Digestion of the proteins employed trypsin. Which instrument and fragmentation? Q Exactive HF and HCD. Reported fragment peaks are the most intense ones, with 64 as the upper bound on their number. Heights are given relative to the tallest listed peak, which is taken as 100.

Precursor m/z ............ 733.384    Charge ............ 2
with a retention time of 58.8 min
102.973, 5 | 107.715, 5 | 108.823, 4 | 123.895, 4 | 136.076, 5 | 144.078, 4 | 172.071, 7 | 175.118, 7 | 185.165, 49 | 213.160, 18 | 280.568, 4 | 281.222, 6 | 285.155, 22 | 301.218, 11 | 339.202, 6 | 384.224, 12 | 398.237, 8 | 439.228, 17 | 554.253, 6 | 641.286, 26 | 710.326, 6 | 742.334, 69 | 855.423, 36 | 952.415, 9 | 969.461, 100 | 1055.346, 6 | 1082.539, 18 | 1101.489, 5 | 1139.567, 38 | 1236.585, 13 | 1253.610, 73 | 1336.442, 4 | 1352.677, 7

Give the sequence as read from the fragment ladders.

The precursor at m/z 733.384 with charge 2+ has a neutral mass of 1464.753 Da.

y-ion series, C-terminus onward, starting at 19.018 (water plus a proton):
y1 175.118: +156.100 = R
y3 439.228: +264.110 = tentatively T + Y, order unknown
y4 554.253: +115.025 = D
y5 641.286: +87.033 = S
y6 742.334: +101.048 = T
y7 855.423: +113.089 = L/I
y8 969.461: +114.038 = N
y9 1082.539: +113.078 = L/I
y10 1139.567: +57.028 = G
y11 1253.610: +114.043 = N
y12 1352.677: +99.067 = V
MH+ exceeds the last y ion by 113.08, corresponding to L/I

Beginning at a proton (1.007), read the b ions from the N-terminus:
b2 213.160: +212.153 = tentatively L/I + V, order unknown
b4 384.224: +171.064 = tentatively G + N, order unknown

What the steps support is LVNGLNLTSD(264.110 Da)R; they leave the rest open. L stands for leucine or isoleucine, which have the same mass.

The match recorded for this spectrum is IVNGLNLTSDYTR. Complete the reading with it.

- YT: calculated 264.111, observed 264.110
Its calculated mass is 1464.757 Da, and the precursor gives 1464.753.

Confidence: very strong, 99%
Assigned peaks: 969.461 -> y8; 1253.610 -> y11; 742.334 -> y6; 185.165 -> a2; 1139.567 -> y10; 855.423 -> y7; 641.286 -> y5; 285.155 -> internal-NGL; 1082.539 -> y9; 213.160 -> b2; 439.228 -> y3; 1236.585 -> y11-NH3; 384.224 -> b4; 398.237 -> internal-GLNL; 175.118 -> y1; 172.071 -> internal-NG; 1352.677 -> y12; 554.253 -> y4; 136.076 -> imm Y; 144.078 -> internal-NG-CO